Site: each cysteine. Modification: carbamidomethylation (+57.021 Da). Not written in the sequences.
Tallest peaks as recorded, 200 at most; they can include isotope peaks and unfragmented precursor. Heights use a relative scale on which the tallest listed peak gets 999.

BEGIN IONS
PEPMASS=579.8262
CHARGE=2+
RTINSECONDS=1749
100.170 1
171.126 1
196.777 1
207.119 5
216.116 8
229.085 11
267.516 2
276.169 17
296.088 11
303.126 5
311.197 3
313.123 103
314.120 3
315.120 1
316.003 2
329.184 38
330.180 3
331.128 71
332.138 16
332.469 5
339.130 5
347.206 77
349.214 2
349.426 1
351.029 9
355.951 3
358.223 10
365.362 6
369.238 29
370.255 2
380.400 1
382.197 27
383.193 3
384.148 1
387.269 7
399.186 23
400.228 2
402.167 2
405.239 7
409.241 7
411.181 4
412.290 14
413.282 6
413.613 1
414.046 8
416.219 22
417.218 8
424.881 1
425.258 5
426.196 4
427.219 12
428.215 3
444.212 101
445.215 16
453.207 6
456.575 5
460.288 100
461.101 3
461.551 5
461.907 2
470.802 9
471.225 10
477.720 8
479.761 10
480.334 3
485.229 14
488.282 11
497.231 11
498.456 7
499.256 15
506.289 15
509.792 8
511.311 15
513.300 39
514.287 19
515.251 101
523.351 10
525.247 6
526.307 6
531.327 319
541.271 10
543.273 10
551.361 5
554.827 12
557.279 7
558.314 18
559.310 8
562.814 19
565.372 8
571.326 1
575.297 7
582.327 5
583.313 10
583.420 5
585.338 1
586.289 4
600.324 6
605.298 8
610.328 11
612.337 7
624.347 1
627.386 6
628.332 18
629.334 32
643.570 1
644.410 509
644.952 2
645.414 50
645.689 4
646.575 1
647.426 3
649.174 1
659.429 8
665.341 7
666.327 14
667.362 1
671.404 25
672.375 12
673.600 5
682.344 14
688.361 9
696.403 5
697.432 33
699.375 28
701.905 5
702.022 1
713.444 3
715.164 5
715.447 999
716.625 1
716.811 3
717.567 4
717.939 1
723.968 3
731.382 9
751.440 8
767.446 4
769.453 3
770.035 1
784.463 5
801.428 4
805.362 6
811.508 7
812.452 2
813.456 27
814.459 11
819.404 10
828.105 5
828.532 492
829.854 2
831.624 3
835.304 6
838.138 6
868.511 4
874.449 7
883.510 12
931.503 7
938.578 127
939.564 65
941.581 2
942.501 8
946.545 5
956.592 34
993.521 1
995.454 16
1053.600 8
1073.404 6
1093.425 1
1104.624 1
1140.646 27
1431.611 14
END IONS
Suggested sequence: DSQLALALATR
Estimated confidence: 99%
Monoisotopic mass: 1157.6404 Da | Mass error: -2.2 ppm | Explained intensity: 75% | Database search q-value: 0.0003 | Precursor neutral mass: 1157.638 Da | Order not fixed by the main ion series: D1-S2, T10-R11
Interpreted peaks: [(276.169, "y2"), (303.126, "a3"), (329.184, "int(SQL)"), (330.180, "y3-NH3"), (331.128, "b3"), (347.206, "y3"), (358.223, "y7^2+"), (416.219, "a4"), (426.196, "b4-H2O"), (444.212, "b4"), (445.215, "b4 M+1"), (460.288, "y4"), (497.231, "b5-H2O"), (513.300, "y10-H2O^2+"), (515.251, "b5"), (531.327, "y5"), (571.326, "precursor-NH3^2+"), (610.328, "b6-H2O"), (627.386, "y6-NH3"), (628.332, "b6"), (644.410, "y6"), (645.414, "y6 M+1"), (682.344, "b7-NH3"), (697.432, "y7-H2O"), (699.375, "b7"), (715.447, "y7"), (784.463, "a8"), (811.508, "y8-NH3"), (812.452, "b8"), (828.532, "y8"), (938.578, "y9-H2O"), (939.564, "y9-NH3"), (956.592, "y9")]

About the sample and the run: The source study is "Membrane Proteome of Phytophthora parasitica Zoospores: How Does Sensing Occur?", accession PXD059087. In terms of species, the sample is from Phytophthora nicotianae. Experimental condition: material: zoospore cell body membrane fraction; time: zoospore stage; medium: V8 liquid medium, then 2% water agar for 7 days, zoospores released in water; extract: membrane-enriched (Mem-PER), SDS-PAGE gel band in-gel tryptic digest. Enzyme: trypsin. Data acquired on timsTOF Pro.